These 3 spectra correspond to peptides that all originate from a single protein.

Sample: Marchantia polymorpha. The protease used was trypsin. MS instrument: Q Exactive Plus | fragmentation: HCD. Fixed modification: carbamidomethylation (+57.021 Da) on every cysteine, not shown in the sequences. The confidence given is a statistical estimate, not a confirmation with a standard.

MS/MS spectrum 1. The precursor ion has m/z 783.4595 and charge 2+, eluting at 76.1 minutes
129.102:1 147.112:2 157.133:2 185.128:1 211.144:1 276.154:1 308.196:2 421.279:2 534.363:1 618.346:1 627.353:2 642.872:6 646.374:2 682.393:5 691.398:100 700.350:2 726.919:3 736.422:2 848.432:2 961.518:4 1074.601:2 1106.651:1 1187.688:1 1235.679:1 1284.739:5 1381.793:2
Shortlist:
1. LAPPLIISDKELEK (99%)
Peak assignments: 147.112: y1 | 276.154: y2 | 646.374: y5 | 848.432: y7 | 961.518: y8 | 1074.601: y9 | 1187.688: y10 | 1284.739: y11 | 642.872: y11++ | 1381.793: y12 | 691.398: y12++ | 726.919: y13++ | 185.128: b2 | 129.102: y1-H2O | 682.393: y12-H2O++ | 157.133: a2 | 211.144: PL internal | 308.196: PPL internal | 421.279: PPLI internal | 534.363: PPLII internal

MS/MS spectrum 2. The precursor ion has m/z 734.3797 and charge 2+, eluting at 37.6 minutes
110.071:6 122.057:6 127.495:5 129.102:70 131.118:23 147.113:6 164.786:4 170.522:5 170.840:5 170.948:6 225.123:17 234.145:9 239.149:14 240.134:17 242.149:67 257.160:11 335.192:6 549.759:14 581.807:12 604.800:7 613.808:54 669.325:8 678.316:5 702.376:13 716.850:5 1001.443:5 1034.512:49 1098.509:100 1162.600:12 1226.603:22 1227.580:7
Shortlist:
1. IQKPGFM[+15.9949]ESVTSK (99%)
Peak assignments: 147.113: y1 | 234.145: y2 | 335.192: y3 | 1098.509: y10 | 549.759: y10++ | 1226.603: y11 | 613.808: y11++ | 242.149: b2 | 129.102: y1-H2O | 1034.512: y10-CH4SO | 581.807: y11-CH4SO++ | 604.800: y11-H2O++ | 669.325: y12-NH3++ | 225.123: b2-NH3 | 702.376: prec-CH4SO++ | 257.160: QK internal

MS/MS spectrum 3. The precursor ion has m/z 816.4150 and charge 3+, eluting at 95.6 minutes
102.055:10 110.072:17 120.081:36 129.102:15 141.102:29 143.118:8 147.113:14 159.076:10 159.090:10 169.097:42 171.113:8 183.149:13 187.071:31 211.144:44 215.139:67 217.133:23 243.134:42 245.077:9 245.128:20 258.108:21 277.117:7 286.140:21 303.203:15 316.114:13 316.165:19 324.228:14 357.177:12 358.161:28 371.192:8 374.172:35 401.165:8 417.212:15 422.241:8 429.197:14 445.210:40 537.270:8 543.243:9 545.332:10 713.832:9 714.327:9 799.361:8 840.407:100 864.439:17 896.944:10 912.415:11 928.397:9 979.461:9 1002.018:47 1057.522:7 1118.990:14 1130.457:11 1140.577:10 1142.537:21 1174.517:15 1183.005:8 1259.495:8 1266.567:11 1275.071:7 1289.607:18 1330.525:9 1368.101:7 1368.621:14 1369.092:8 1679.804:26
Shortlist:
1. APFEPLIPGVHFYDFGDLEGVK (99%)
Peak assignments: 147.113: y1 | 303.203: y3 | 545.332: y5 | 864.439: y8 | 1142.537: y10 | 1289.607: y11 | 713.832: y12++ | 1679.804: y15 | 840.407: y15++ | 896.944: y16++ | 1002.018: y18++ | 169.097: b2 | 316.165: b3 | 445.210: b4 | 129.102: y1-H2O | 141.102: a2 | 417.212: a4 | 159.076: EG-CO internal | 183.149: PL-CO internal | 187.071: EG internal | 211.144: PL internal | 215.139: LE-CO internal | 217.133: PF-CO internal | 243.134: LE internal | 245.128: PF internal | 277.117: FE internal | 286.140: GDL internal | 324.228: PLI internal | 358.161: DLE internal | 374.172: PFE internal | 102.055: imm(E) | 110.072: imm(H) | 120.081: imm(F) | 714.327: y12++ M+1

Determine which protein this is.
Uncharacterized protein (AXG93_1962s1670, A0A176WDP0).

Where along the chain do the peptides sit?
APFEPLIPGVHFYDFGDLEGVK (250-271), IQKPGFMESVTSK (394-406), LAPPLIISDKELEK (468-481).

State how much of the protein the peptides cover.
Coverage: 49 of 495 residues, 10%.